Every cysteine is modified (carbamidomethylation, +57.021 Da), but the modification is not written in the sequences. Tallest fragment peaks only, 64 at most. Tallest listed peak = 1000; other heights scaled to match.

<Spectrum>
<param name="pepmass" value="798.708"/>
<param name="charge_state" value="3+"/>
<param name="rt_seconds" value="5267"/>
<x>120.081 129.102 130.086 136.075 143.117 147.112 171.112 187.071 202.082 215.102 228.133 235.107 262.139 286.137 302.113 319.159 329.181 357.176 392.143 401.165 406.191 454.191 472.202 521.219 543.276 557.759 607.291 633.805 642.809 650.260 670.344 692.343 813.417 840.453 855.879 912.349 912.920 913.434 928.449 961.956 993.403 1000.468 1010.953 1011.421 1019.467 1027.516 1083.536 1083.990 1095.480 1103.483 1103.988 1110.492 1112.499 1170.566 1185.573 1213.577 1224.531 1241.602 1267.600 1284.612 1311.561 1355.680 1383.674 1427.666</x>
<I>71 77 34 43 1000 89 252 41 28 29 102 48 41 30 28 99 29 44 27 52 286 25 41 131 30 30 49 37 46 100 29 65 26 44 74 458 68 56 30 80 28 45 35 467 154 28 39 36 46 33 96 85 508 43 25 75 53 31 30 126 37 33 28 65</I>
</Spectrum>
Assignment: AVGEDVIRNESNVVDFEDSGDK
Estimated probability: 99%
Next best: nothing close
Cleavages seen: 17 of 21 | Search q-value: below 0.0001 | Neutral mass: 2393.102 Da | Residues whose order the peaks leave open: A1-V2, V6-I7, N9-E10, D15-F16
Interpreted peaks: 120.08 (imm(F)) | 129.10 (y1-H2O) | 130.09 (y1-NH3) | 143.12 (a2) | 147.11 (y1) | 171.11 (b2) | 187.07 (int GE) | 202.08 (int SN) | 215.10 (int DV) | 228.13 (b3) | 262.14 (y2) | 286.14 (int VGE) | 319.16 (y3) | 329.18 (a4) | 357.18 (b4) | 392.14 (int DFE) | 401.17 (int VGED) | 406.19 (y4) | 454.19 (b5-H2O) | 472.20 (b5) | 521.22 (y5) | 633.81 (b12-H2O++) | 642.81 (b12++) | 650.26 (y6) | 692.34 (b13++) | 840.45 (b8) | 855.88 (y15++) | 912.35 (y8) | 928.45 (b17-H2O++) | 961.96 (y17++) | 993.40 (y9-H2O) | 1010.95 (y18-NH3++) | 1011.42 (y9) | 1019.47 (y18++) | 1083.54 (b10) | 1083.99 (y19++) | 1103.48 (y20-H2O++) | 1103.99 (y20-NH3++) | 1110.49 (y10) | 1112.50 (y20++) | 1170.57 (b11) | 1224.53 (y11) | 1284.61 (b12) | 1311.56 (y12) | 1355.68 (a13) | 1383.67 (b13)

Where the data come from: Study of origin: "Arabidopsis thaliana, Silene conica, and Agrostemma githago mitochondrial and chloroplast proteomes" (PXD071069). The proteins were cleaved with trypsin. The measurements used Q Exactive HF as the mass spectrometer and HCD for fragmentation.